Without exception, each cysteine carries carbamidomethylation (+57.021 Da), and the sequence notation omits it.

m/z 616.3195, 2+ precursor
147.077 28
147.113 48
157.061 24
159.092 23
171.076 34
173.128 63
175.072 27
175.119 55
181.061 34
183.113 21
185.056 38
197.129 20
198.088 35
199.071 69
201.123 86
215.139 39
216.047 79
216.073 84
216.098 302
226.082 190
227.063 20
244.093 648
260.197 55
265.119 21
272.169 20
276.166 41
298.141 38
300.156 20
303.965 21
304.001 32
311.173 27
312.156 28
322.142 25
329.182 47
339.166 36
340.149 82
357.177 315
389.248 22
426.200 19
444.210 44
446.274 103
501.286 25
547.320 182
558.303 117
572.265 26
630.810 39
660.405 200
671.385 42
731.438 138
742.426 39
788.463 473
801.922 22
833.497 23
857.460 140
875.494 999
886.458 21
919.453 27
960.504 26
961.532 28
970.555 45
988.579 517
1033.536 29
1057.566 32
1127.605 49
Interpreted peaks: y1 = 147.113 | y4 = 501.286 | y5 = 558.303 | y6 = 671.385 | y7 = 742.426 | y8 = 857.460 | y10 = 1057.566 | b2 = 175.072 | b2-H2O = 157.061 | b3-H2O = 244.093 | b4-H2O = 357.177 | a2 = 147.077 | int LDA = 300.156 | imm(W) = 159.092
Peptide: SSSLDALGPAWK
Assignment confidence: confident
Alternative assignments: -
PTMs: none
Elemental formula: C55H86N14O18
Precursor mass error: -0.0 ppm
Explained intensity: 25%
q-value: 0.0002
Precursor neutral mass: 1230.624 Da
Stretches of unproven order: S3-L4, P9-W11
Probable co-eluting peptide: NELSGALTGLTR, charge 2, m/z 616.34; its peaks: y1 = 175.119 | y2 = 276.166 | y3 = 389.248 | b4 = 444.210 | y4 = 446.274 | y5 = 547.320 | b6 = 572.265 | y6 = 660.405 | y7 = 731.438 | y8 = 788.463 | y9 = 875.494 | y10 = 988.579

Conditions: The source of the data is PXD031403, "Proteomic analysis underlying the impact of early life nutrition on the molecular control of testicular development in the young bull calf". Sample source (organism): Bos taurus. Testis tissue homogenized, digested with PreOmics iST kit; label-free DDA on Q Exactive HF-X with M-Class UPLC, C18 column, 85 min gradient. Sample details: material: testes parenchyma. Protease used: trypsin. Fragmentation was done with HCD.